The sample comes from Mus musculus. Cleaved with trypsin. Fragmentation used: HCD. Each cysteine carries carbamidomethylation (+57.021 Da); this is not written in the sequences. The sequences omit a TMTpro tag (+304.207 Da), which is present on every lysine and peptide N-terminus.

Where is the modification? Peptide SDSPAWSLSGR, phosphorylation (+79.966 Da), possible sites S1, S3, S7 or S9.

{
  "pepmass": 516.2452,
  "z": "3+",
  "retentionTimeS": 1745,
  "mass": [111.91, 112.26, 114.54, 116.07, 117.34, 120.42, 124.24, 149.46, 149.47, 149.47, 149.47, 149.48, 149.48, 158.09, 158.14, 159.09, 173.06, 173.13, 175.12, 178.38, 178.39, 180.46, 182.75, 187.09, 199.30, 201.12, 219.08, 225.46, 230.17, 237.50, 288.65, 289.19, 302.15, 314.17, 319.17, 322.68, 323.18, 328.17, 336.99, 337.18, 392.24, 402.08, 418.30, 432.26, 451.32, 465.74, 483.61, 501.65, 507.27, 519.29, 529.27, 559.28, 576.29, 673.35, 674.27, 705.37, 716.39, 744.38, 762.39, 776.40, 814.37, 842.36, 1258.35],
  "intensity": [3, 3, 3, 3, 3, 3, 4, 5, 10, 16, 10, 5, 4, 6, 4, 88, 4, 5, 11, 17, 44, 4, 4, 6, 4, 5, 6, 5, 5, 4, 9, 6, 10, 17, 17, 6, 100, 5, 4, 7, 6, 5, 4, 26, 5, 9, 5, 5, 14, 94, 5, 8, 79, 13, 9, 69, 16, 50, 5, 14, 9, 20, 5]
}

So it is S3: SDS[+79.9663]PAWSLSGR. A fit to b1 at 392.24 and b2 at 507.27 is obtained with S3 and not with S1. Judged by y5 at 519.29, y6 at 705.37 and b5 at 842.36, the fit is to S3 and not to S7. S3, not S9, is consistent with y4 at 432.26, y5 at 519.29 and y6 at 705.37.

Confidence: firm
Peak annotations: 158.09 (y1-NH3), 159.09 (immonium W), 173.13 (internal SL-CO), 175.12 (y1), 201.12 (internal SL), 302.15 (y3-NH3), 319.17 (y3), 392.24 (b1), 432.26 (y4), 507.27 (b2), 519.29 (y5), 576.29 (b3-H3PO4), 673.35 (b4-H3PO4), 674.27 (b3), 705.37 (y6), 744.38 (b5-H3PO4), 776.40 (y7), 814.37 (a5), 842.36 (b5)